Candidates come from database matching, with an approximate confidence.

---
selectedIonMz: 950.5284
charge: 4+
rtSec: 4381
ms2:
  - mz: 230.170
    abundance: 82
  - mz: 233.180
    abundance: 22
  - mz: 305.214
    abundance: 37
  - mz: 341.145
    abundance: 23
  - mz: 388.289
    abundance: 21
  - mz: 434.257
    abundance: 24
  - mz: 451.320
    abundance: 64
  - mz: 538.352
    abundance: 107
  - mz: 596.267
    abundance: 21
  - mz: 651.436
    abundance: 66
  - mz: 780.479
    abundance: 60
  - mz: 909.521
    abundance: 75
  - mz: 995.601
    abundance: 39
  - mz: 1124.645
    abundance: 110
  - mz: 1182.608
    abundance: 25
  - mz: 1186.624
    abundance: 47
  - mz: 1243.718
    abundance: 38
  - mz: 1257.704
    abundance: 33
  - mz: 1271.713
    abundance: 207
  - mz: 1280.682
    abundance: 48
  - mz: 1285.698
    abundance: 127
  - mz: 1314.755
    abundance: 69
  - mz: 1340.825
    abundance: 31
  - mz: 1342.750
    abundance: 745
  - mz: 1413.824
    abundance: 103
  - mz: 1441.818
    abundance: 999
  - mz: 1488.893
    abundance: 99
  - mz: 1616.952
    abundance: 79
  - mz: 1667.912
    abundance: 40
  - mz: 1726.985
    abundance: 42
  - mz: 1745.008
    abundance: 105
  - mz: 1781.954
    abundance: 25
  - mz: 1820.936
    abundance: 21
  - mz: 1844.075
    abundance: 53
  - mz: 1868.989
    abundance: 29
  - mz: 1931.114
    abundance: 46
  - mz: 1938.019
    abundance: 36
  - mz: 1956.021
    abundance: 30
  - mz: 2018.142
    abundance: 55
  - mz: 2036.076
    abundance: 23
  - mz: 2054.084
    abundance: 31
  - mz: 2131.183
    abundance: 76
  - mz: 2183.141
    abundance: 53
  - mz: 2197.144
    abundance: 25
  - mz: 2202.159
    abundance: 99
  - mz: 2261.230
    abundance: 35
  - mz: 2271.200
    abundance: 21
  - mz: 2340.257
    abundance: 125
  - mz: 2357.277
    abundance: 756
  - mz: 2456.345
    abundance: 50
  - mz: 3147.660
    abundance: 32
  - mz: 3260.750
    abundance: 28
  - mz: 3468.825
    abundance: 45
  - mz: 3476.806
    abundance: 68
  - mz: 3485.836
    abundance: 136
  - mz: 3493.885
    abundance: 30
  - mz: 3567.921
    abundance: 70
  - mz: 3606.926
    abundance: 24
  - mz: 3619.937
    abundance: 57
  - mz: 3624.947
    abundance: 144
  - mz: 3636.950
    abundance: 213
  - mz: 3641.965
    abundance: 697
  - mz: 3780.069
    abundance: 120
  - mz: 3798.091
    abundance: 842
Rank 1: [TMTpro]-EK[TMTpro]EEFAVPENSSVQQFK[TMTpro]EEISK[TMTpro]
Reliability: 99%
Other candidates: none
Elemental formula: C145[13C]28H276N32[15N]8O53
Precursor mass error: +0.3 ppm
Bonds covered: 19 of 21
Protein match: Ubiquilin-1 (Ubqln1, Q9JJP9)
Organism: Rattus norvegicus
Neutral mass: 3798.084 Da
Assignments:
ion	m/z
tag ion	305.214
internal PEN	341.145
b1	434.257
y1	451.320
y2	538.352
y3	651.436
y4	780.479
y5	909.521
b3	995.601
b4	1124.645
a5	1243.718
b5	1271.713
a6	1314.755
b6	1342.750
a7	1413.824
b7	1441.818
y7	1488.893
y8	1616.952
b9	1667.912
y9-H2O	1726.985
y9	1745.008
b10	1781.954
y10	1844.075
b11	1868.989
y11	1931.114
b12-H2O	1938.019
b12	1956.021
y12	2018.142
b14	2183.141
y14	2261.230
y15-H2O	2340.257

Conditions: Source species: Rattus norvegicus. Experimental condition: material: hippocampus; time: young adult (8 weeks old at start); tmt mix: ethanol gavage and water gavage rats; fraction: 23. Proteins were subjected to digestion with trypsin. Measured on Q Exactive HF.